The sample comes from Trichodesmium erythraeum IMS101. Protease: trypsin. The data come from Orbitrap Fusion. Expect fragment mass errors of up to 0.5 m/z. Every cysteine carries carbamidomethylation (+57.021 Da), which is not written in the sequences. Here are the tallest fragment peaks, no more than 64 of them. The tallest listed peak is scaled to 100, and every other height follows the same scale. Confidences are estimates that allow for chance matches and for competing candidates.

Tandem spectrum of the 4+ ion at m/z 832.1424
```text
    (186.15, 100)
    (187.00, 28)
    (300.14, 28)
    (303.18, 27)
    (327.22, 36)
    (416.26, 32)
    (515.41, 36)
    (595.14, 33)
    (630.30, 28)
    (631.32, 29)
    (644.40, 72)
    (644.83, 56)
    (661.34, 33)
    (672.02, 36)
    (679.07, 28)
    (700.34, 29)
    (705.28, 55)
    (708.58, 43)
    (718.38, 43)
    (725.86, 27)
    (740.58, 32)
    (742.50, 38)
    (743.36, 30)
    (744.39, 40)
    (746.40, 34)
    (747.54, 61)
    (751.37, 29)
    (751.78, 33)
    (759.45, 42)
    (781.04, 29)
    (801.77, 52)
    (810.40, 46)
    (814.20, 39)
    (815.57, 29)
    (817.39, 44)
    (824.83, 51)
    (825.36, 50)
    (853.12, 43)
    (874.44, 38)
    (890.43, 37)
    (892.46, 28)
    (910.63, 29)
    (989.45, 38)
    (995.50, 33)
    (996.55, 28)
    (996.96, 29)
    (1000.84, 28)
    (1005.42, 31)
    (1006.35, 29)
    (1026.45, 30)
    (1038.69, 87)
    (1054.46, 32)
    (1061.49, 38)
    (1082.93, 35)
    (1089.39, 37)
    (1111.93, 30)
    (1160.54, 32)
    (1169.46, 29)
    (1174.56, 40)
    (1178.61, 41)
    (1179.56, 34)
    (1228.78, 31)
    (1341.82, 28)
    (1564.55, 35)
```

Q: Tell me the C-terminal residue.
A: K (lysine).

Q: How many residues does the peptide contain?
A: 28 residues.

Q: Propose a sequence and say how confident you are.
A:
#1 NVLELRPINEHGEFIDDDDDDDDEVLRK 99%

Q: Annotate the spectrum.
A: 186.15 a2; 644.40 y5; 824.83 b14²⁺; 759.45 y6; 1178.61 b10; 989.45 y8; 874.44 y7; 327.22 b3; 515.41 y4; 1564.55 y13; 1179.56 b10+i; 416.26 y3; 1054.46 b18²⁺; 1111.93 b19²⁺; 996.96 b17²⁺ or y17-H2O²⁺; 751.37 b13²⁺; 1169.46 b20²⁺; 1341.82 b23²⁺; 1000.84 y25³⁺; 303.18 y2

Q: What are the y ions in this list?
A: y2, y3, y4, y5, y6, y7, y8, y13 and y25.

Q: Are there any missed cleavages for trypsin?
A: 1: after R27.

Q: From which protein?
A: Ferredoxin III (Tery_1885, Q114D3), residues 40 to 67.

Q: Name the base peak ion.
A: The identity of the m/z 186.15 peak is a2: the first 2 residues (NV), charge 1+, minus CO.